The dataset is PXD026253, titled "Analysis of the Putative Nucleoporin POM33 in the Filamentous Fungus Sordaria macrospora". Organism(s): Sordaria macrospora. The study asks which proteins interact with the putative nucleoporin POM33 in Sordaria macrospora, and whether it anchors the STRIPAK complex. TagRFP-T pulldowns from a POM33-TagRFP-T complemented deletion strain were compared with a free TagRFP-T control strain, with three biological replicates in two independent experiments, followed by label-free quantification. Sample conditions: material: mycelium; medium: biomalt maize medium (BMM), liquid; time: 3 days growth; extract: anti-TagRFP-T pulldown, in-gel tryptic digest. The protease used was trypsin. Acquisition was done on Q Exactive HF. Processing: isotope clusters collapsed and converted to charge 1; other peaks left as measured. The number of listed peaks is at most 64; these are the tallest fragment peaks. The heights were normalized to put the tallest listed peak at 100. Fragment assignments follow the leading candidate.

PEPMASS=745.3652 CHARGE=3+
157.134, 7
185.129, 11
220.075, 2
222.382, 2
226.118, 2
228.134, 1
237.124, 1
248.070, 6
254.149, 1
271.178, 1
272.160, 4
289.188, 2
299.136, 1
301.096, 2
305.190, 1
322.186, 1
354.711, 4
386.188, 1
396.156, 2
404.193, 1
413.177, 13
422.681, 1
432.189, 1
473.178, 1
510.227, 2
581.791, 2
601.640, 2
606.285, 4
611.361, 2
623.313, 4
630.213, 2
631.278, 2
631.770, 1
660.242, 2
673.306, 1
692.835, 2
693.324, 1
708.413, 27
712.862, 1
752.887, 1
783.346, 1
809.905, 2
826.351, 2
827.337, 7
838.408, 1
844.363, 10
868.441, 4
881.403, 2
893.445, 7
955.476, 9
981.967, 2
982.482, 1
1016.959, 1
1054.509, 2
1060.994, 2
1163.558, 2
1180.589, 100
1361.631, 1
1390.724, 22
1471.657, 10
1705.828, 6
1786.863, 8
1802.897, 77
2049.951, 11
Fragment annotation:
y5	611.361
y6 +P	708.413
y6^2+	354.711
y7 +C[+57.0215]	868.441
y8 +S	955.476
y10 +PQ	1180.589
y12 +PL	1390.724
y13^2+ +N	752.887
y14^2+ +N	809.905
y15 +S	1705.828
y16 +P	1802.897
y17^2+ +C[+57.0215]	981.967
y18 +S	2049.951
y19^2+ +A	1060.994
b2 +LA	185.129
b3 +S	272.160
b4 +C[+57.0215]	432.189
b8	844.363
b10 +PL	1054.509
y10-NH3	1163.558
y10-H2O^2+	581.791
y16-NH3^2+	893.445
y18-NH3^2+	1016.959
b3-H2O	254.149
b8-H2O	826.351
b8-NH3	827.337
a2	157.134
a4	404.193
int. SC[+57.0215]-CO	220.075
int. PQ	226.118
int. SC[+57.0215]	248.070
int. PSN	299.136
int. PSNN	413.177
int. PQSC[+57.0215]	473.178
int. PSNNP	510.227
int. PSNNPL	623.313
Putative peptide: LASC[+57.0215]PSNNPLPQSC[+57.0215]PPNRPK
Confidence: 99%
Other candidates: none
Error: +0.3 ppm; Explained intensity: 86%; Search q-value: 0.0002; Source protein: Uncharacterized protein (SMACR_07792, A0A8S8ZM22); Organism: Sordaria macrospora; Measured neutral mass: 2233.074 Da; Order not fixed by the main ion series: P9-L10, P11-Q12, P16-K20